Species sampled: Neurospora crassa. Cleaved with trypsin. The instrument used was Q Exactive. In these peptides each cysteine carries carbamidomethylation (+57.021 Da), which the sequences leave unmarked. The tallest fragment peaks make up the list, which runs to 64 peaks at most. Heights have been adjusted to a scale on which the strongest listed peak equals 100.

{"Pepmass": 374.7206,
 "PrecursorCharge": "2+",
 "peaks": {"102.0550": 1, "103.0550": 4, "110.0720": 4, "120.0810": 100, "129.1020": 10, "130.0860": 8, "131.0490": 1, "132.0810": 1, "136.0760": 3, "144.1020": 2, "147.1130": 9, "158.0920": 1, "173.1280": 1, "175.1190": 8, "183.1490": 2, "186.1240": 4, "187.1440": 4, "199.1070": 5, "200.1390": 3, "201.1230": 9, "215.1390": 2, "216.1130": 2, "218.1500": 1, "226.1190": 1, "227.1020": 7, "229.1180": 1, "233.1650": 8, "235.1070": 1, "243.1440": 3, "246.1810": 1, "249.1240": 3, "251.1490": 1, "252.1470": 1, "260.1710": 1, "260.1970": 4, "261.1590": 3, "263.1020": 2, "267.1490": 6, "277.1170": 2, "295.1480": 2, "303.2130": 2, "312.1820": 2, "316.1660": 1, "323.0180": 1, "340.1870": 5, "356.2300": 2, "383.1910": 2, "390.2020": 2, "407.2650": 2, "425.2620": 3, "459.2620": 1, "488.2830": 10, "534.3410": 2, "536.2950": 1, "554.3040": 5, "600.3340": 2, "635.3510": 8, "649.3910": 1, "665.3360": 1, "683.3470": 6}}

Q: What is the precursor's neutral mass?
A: The expression (m/z − 1.00728) × 2 evaluates to 747.427 Da.

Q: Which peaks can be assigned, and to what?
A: 147.11: y1+ +K | 635.35: y6+ | 261.16: b2+ +LF | 488.28: b5+ +GGL | 129.10: y1-H2O+ | 130.09: y1-NH3+ | 243.14: y2-H2O+ | 356.23: y3-H2O+ | 233.17: a2+ | 120.08: immonium F

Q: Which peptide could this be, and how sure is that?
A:
#1 LFGGLNK	strong, 85%
#2 another sequence or form	very weak, 15%